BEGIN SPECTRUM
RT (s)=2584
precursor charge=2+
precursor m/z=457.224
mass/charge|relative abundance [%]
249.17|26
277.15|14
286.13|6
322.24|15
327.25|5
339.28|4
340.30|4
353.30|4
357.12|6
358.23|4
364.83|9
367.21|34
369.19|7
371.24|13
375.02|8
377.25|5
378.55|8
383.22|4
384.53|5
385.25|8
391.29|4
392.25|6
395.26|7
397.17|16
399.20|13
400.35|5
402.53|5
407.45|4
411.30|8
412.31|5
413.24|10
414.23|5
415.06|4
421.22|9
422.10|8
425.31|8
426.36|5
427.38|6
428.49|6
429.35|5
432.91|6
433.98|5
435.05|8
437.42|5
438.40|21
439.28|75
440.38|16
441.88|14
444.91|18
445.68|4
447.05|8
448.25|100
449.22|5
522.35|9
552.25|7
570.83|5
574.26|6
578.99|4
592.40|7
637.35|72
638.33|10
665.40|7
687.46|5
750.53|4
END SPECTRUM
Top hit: YLDFAER
ID confidence: 0.90
Other contenders: none
Elemental formula: C42H60N10O13; Species: Haloferax volcanii; Observed mass: 912.433 Da
Peak identities: y4 (522.35), y5 (637.35), y6 (750.53), b2 (277.15), b3 (392.25), y2-H2O (286.13), a2 (249.17), parent-H2O 2+ (448.25), y5 iso1 (638.33)

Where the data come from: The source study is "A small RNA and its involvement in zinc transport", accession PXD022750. Material from Haloferax volcanii was analysed. Cells lysed by sonication; cytosolic and membrane fractions separated by ultracentrifugation; 20 µg protein by 1D SDS-PAGE, 10 gel slices, in-gel trypsin digestion; C18 nano-LC (EASY-nLC II), 86 min gradient, LTQ Orbitrap Velos Pro, label-free. The sample: strain: H66; genotype: wild type; material: cells; extract: cytosolic fraction; medium: Hv-Ca medium with uracil; time: exponential phase (OD650 0.6-0.74). Enzyme: trypsin. Run on LTQ Orbitrap Velos, fragmented with CID. The fragment scans are low resolution (about ±0.5 m/z).